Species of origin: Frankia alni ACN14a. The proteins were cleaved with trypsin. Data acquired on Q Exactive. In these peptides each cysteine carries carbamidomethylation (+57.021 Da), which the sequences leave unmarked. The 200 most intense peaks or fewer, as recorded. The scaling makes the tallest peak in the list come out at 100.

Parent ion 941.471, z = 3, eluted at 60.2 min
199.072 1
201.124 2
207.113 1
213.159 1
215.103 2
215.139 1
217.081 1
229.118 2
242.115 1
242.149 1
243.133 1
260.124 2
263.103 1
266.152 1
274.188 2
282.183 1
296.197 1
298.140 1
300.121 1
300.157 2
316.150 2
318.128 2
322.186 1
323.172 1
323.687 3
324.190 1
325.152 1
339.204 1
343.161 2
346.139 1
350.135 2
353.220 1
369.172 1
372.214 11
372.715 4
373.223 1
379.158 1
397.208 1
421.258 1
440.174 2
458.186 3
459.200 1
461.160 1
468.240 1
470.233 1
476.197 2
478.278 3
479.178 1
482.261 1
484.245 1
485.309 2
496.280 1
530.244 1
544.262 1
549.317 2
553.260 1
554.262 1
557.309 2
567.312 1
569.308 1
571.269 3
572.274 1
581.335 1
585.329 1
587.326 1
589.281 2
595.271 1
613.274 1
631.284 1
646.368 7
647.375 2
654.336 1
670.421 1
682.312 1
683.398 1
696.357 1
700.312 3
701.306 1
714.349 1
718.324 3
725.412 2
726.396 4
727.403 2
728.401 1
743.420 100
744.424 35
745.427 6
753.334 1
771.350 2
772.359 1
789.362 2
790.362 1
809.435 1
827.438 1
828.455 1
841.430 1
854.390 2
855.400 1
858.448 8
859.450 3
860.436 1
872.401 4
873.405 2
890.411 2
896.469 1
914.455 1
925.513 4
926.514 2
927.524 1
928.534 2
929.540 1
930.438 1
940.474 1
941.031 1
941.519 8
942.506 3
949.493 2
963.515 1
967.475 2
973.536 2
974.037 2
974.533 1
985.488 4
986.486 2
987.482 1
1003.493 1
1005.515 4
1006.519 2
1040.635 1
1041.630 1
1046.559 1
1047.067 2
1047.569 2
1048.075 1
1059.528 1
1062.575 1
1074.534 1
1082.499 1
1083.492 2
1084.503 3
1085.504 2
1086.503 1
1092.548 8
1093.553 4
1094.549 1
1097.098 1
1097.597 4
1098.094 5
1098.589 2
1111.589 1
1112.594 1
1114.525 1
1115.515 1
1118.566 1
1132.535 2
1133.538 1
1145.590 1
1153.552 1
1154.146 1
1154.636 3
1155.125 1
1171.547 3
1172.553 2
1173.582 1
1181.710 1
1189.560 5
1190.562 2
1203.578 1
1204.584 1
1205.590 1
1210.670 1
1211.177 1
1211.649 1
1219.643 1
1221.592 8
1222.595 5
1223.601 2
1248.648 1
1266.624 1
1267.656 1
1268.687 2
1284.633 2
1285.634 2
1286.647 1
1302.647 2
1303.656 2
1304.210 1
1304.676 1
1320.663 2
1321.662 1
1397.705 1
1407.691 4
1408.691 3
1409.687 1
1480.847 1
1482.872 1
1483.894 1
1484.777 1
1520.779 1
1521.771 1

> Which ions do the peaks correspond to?
274.188 is y2 +VR | 421.258 is y3 +F | 478.278 is y4 +G | 549.317 is y5 +A | 646.368 is y6 +P | 323.687 is y6^2 | 743.420 is y7 +P | 372.214 is y7^2 | 858.448 is y8 +D | 1005.515 is y9 +F | 1092.548 is y10 +S | 1221.592 is y11 +E | 1320.663 is y12 +V | 1407.691 is y13 +S | 1520.779 is y14 +L | 260.124 is b3 +SAT | 476.197 is b5 +TD | 589.281 is b6 +L | 718.324 is b7 +E | 789.362 is b8 +A | 890.411 is b9 +T | 1003.493 is b10 +L | 1132.535 is b11 +E | 1189.560 is b12 +G | 1302.647 is b13 +L | 726.396 is y7-NH3 | 1074.534 is y10-H2O | 1203.578 is y11-H2O | 242.115 is b3-H2O | 343.161 is b4-H2O | 458.186 is b5-H2O | 571.269 is b6-H2O | 700.312 is b7-H2O | 771.350 is b8-H2O | 872.401 is b9-H2O | 985.488 is b10-H2O | 1114.525 is b11-H2O | 1171.547 is b12-H2O | 1284.633 is b13-H2O | 1397.705 is b14-H2O | 199.072 is int TD-H2O | 201.124 is int LS | 215.139 is int TL | 217.081 is int TD | 229.118 is int DL | 243.133 is int LE | 263.103 is int FD | 266.152 is int PPA | 298.140 is int SVE-H2O | 300.121 is int TTD-H2O | 300.157 is int LEG | 316.150 is int SVE | 318.128 is int TTD | 323.172 is int PPAG | 350.135 is int SFD | 479.178 is int ESFD | 569.308 is int PPAGFV | 324.190 is y6^2 M+1 | 372.715 is y7^2 M+1 | 572.274 is b6-H2O M+1 | 647.375 is y6 M+1 | 727.403 is y7-NH3 M+1 | 728.401 is y7-NH3 M+2 | 744.424 is y7 M+1 | 745.427 is y7 M+2 | 772.359 is b8-H2O M+1 | 790.362 is b8 M+1 | 859.450 is y8 M+1 | 873.405 is b9-H2O M+1 | 986.486 is b10-H2O M+1 | 987.482 is b10-H2O M+2 | 1006.519 is y9 M+1 | 1093.553 is y10 M+1 | 1094.549 is y10 M+2 | 1133.538 is b11 M+1 | 1172.553 is b12-H2O M+1 | 1190.562 is b12 M+1 | 1204.584 is y11-H2O M+1 | 1205.590 is y11-H2O M+2 | 1222.595 is y11 M+1 | 1223.601 is y11 M+2 | 1285.634 is b13-H2O M+1 | 1286.647 is b13-H2O M+2 | 1303.656 is b13 M+1 | 1321.662 is y12 M+1 | 1408.691 is y13 M+1 | 1409.687 is y13 M+2 | 1521.771 is y14 M+1

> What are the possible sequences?
SATTDLEATLEGLLSVESFDPPAGFVR
ID confidence: almost certain
Also possible: none in contention

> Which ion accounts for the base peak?
m/z 743.420 is y7: the last 7 residues (PPAGFVR), charge 1+.